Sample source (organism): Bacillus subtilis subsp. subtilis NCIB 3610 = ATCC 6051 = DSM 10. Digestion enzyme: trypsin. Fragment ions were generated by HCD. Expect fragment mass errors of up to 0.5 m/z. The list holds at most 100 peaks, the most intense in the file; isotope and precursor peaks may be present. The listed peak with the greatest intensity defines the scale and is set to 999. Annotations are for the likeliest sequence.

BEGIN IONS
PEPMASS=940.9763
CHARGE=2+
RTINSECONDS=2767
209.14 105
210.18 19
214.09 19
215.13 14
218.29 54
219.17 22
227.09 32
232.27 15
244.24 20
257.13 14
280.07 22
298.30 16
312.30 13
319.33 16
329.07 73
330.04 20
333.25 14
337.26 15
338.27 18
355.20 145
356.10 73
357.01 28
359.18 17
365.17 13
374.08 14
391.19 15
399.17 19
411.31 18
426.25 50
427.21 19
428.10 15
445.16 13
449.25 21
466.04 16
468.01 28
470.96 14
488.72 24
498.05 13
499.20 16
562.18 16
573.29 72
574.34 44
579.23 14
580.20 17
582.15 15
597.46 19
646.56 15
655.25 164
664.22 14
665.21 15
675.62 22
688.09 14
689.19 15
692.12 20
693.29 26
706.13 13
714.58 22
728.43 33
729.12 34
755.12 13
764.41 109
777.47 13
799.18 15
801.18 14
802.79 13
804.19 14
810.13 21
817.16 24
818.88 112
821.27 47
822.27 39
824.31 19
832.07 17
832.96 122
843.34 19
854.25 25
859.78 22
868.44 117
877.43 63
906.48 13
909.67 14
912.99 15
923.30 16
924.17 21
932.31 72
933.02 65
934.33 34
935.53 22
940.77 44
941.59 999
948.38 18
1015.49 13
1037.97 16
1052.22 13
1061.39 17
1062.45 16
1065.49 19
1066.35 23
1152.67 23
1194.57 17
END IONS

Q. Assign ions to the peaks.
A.
m/z 218.29: y2 +AK
m/z 355.20: y3 +H
m/z 426.25: y4 +A
m/z 573.29: y5 +F
m/z 214.09: b2 +GR
m/z 329.07: b3 +D
m/z 466.04: b4 +H
m/z 579.23: b5 +L
m/z 821.27: b7 +LE
m/z 1065.49: b9 +LM
m/z 337.26: y3-H2O
m/z 312.30: b3-NH3
m/z 449.25: b4-NH3
m/z 562.18: b5-NH3
m/z 932.31: p-H2O++
m/z 427.21: y4 13C

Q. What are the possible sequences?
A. {"GRDHLLELMQDFAHAK": "99%"}